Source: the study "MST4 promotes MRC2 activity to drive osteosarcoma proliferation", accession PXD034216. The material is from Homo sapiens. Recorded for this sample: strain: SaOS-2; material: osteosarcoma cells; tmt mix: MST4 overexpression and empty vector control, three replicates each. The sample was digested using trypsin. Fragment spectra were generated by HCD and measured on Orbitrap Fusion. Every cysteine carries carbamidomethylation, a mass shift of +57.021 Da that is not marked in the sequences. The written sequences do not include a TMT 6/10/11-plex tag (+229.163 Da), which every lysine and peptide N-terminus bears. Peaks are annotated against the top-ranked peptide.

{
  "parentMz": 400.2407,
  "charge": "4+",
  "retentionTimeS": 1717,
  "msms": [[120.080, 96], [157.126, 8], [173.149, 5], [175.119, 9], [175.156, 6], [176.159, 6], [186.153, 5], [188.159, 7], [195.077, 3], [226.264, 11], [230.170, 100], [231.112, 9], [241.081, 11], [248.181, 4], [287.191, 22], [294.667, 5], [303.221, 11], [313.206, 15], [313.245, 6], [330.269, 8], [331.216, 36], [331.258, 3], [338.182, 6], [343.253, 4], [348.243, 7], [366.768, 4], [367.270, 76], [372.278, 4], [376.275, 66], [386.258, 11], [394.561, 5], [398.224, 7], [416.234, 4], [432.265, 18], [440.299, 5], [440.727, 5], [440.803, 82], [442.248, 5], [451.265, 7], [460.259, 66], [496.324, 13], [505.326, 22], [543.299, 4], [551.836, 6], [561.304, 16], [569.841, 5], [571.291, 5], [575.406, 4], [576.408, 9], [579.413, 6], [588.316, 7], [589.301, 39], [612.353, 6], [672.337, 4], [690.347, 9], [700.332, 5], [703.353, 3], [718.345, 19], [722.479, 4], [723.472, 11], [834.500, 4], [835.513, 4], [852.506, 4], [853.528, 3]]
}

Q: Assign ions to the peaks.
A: 376.28 y1 | 367.27 y2++ | 440.80 y3++ | 505.33 y4++ | 569.84 y5++ | 331.22 b1 | 460.26 b2 | 589.30 b3 | 718.35 b4 | 496.32 y4-H2O++ | 442.25 b2-H2O | 571.29 b3-H2O | 700.33 b4-H2O | 303.22 a1 | 432.27 a2 | 561.30 a3 | 690.35 a4 | 120.08 imm(F) | 230.17 whole tag

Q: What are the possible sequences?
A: TEEEFKK
Posterior probability: 99%

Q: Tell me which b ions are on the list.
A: b1, b2, b3 and b4.